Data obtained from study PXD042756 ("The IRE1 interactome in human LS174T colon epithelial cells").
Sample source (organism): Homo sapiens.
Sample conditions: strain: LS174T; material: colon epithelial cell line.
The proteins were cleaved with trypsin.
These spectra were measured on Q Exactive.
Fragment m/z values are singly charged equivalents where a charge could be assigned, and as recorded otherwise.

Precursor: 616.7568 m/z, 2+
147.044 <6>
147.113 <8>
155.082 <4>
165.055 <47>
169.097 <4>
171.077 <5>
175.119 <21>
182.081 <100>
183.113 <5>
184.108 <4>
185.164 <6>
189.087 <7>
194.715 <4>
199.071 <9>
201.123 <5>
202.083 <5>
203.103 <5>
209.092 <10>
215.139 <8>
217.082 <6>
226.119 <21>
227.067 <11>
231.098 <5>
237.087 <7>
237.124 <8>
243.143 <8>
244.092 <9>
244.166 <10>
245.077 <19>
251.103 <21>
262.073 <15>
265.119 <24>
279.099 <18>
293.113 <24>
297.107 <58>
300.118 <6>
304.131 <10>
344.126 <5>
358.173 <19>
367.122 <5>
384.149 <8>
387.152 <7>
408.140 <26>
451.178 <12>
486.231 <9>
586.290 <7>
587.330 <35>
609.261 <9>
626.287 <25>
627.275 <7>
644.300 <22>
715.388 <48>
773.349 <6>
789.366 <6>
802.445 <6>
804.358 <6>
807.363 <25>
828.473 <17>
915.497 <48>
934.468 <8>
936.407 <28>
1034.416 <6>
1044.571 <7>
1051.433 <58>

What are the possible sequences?
NKDQGTYEDY
Match confidence: secure, 99%
Alternative assignments: none

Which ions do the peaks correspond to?
mz,ion
182.081,y1
217.082,int(ED-CO)
226.119,b2-NH3
227.067,int(ED-H2O)
237.124,int(TY-CO)
243.143,b2
244.092,int(DQ)
245.077,int(ED)
265.119,int(TY)
279.099,y2-H2O
293.113,int(YE)
297.107,y2
358.173,b3
408.140,y3-H2O
486.231,b4
626.287,b6-H2O
627.275,b6-NH3
644.300,b6
807.363,b7
936.407,b8
1034.416,b9-NH3
1051.433,b9

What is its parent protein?
Myosin light polypeptide 6 (MYL6, P60660), residues 80 to 89.

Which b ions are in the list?
b2, b3, b4, b6, b7, b8 and b9.

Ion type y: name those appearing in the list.
y1 and y2.